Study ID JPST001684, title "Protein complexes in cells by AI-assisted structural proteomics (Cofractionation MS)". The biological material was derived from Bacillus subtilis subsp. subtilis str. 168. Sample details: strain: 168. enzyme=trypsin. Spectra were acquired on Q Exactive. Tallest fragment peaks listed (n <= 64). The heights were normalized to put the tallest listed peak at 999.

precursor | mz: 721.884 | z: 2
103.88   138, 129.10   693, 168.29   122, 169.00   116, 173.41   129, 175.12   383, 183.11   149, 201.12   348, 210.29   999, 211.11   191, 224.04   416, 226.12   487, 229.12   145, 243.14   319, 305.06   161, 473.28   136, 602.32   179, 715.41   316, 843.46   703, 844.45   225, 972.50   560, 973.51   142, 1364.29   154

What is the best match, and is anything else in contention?
EVNKEQIEQAVR
Certainty: 99%

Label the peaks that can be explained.
* 175.12 = y1
* 201.12 = a2
* 211.11 = b2-H2O
* 229.12 = b2
* 243.14 = internal NK
* 473.28 = y4
* 602.32 = y5
* 715.41 = y6
* 843.46 = y7
* 972.50 = y8

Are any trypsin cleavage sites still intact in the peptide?
1 missed: after K4.

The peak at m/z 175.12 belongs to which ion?
m/z 175.12 is due to y1, that is, the last residue (R), charge 1+.

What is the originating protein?
GTP cyclohydrolase 1 (folE, P19465), residues 3 to 14.

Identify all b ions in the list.
b2.